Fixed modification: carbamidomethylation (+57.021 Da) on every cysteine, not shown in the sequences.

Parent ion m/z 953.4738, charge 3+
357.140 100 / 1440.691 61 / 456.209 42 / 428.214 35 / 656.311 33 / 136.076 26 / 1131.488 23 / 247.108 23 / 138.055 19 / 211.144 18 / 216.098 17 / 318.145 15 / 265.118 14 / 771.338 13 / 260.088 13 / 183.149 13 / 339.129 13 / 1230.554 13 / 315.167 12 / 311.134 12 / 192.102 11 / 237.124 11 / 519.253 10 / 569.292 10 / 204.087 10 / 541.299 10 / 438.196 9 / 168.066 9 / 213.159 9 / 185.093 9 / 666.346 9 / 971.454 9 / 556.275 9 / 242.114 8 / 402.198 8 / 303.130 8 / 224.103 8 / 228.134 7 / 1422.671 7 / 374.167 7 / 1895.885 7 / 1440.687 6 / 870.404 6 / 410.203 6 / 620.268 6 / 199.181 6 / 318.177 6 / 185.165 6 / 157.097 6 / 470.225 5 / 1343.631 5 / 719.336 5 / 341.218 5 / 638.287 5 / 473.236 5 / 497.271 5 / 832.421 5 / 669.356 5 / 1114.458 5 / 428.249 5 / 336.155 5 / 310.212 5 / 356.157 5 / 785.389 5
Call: YTASSQVLLPSGDVPLVCTVN[+0.9840]HSNGNK
Estimated confidence: 0.98
Mods: deamidation on N21
Molecular formula: C122H196N34O43S
Theoretical neutral mass: 2857.3916 Da
Bond coverage: 13 of 26
Measured neutral mass: 2857.400 Da
What each peak is:
357.140 100 <internal PSGD> / 1440.691 61 <y13> / 456.209 42 <internal PSGDV> / 428.214 35 <none> / 656.311 33 <y6> / 136.076 26 <immonium Y> / 1131.488 23 <y10> / 247.108 23 <b2-H2O> / 138.055 19 <none> / 211.144 18 <none> / 216.098 17 <none> / 318.145 15 <b3-H2O> / 265.118 14 <b2> / 771.338 13 <y7> / 260.088 13 <internal SGD> / 183.149 13 <none> / 339.129 13 <none> / 1230.554 13 <y11> / 315.167 12 <internal SQV> / 311.134 12 <none> / 192.102 11 <none> / 237.124 11 <a2> / 519.253 10 <y5> / 569.292 10 <none> / 204.087 10 <none> / 541.299 10 <none> / 438.196 9 <none> / 168.066 9 <none> / 213.159 9 <none> / 185.093 9 <none> / 666.346 9 <none> / 971.454 9 <y9> / 556.275 9 <none> / 242.114 8 <internal PSG> / 402.198 8 <internal SSQV> / 303.130 8 <internal SSQ> / 224.103 8 <internal PSG-H2O> / 228.134 7 <none> / 1422.671 7 <y13-H2O> / 374.167 7 <internal ASSQ> / 1895.885 7 <y18> / 1440.687 6 <none> / 870.404 6 <y8> / 410.203 6 <none> / 620.268 6 <b6-H2O> / 199.181 6 <none> / 318.177 6 <y3> / 185.165 6 <none> / 157.097 6 <none> / 470.225 5 <none> / 1343.631 5 <y12> / 719.336 5 <b7-H2O> / 341.218 5 <internal QVL> / 638.287 5 <none> / 473.236 5 <none> / 497.271 5 <none> / 832.421 5 <b8-H2O> / 669.356 5 <none> / 1114.458 5 <y10-NH3> / 428.249 5 <internal SQVL> / 336.155 5 <b3> / 310.212 5 <internal VPL> / 356.157 5 <none> / 785.389 5 <none>

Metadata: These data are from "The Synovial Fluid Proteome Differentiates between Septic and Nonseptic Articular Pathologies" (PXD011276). Species sampled: Equus caballus. Experimental condition: material: synovial fluid; health: osteochondrosis; extract: ProteoMiner low-abundance protein enrichment, on-bead tryptic digest. The proteins were cleaved with trypsin. The instrument was Q Exactive.